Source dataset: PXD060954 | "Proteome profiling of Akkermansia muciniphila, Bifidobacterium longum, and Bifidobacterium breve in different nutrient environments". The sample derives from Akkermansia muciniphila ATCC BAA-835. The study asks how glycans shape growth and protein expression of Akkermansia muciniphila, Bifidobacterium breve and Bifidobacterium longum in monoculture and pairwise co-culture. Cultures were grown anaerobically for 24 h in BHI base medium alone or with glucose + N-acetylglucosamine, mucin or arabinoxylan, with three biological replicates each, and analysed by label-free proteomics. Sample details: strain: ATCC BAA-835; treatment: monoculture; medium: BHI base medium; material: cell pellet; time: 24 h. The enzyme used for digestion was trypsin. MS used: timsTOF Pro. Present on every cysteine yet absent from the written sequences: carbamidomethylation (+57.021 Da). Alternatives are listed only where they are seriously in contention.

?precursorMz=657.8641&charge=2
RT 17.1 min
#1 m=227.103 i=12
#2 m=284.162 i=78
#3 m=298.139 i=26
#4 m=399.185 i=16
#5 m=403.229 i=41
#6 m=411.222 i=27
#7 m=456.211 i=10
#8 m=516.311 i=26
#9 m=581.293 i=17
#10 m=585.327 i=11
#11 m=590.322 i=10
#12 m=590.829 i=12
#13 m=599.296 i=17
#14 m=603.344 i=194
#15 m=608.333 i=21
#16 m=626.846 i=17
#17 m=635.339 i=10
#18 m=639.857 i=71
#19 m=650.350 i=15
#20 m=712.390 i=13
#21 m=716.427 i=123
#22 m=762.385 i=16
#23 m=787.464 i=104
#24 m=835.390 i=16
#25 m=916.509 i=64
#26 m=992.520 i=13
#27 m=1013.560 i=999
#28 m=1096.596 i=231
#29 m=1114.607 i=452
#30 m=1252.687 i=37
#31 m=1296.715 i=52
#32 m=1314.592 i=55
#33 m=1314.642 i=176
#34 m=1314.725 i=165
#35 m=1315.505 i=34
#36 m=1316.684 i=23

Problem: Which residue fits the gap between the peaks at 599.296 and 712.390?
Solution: Peak-to-peak difference 113.094; matches leucine or isoleucine (L/I), residue mass 113.084.

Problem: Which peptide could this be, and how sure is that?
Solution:
1) VTTPEAISIVER	99%

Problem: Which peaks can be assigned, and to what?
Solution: {"1013.560": "y9", "1114.607": "y10", "1096.596": "y10-H2O", "603.344": "y5", "1314.725": "precursor", "716.427": "y6", "787.464": "y7", "284.162": "b3-H2O", "916.509": "y8", "403.229": "y3", "411.222": "int(PEAI)", "516.311": "y4", "298.139": "int(PEA)", "608.333": "y11²⁺", "581.293": "b6-H2O", "599.296": "b6", "399.185": "int(TPEA)", "712.390": "b7", "227.103": "int(PE)"}

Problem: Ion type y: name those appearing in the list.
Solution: y3, y4, y5, y6, y7, y8, y9, y10 and y11.

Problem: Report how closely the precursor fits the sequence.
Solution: Using the theoretical m/z of 657.8668, one obtains an error of -4.1 ppm.

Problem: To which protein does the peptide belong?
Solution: Acetylglutamate kinase (argB, B2URE3), residues 91 to 102.